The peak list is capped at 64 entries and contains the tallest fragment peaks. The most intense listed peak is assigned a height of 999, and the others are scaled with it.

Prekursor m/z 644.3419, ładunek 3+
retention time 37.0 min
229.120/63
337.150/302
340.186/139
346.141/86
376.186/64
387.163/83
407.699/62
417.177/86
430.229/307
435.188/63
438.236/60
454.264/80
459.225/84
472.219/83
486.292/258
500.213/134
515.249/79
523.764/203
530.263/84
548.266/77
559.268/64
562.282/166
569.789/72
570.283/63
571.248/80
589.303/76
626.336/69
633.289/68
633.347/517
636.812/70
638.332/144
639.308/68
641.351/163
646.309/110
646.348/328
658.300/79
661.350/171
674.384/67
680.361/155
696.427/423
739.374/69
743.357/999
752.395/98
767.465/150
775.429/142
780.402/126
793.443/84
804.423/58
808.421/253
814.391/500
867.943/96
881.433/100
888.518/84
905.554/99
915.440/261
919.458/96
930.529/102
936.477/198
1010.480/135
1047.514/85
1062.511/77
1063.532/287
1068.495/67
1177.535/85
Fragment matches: no assignments
Leading candidate: no reliable match
Precursor neutral mass: 1930.004 Da

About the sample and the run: Taxonomy: Arabidopsis thaliana. The sample: extract: IgG bead affinity purification, in-gel tryptic digest. Peptides were generated by digestion with trypsin. MS used: maXis.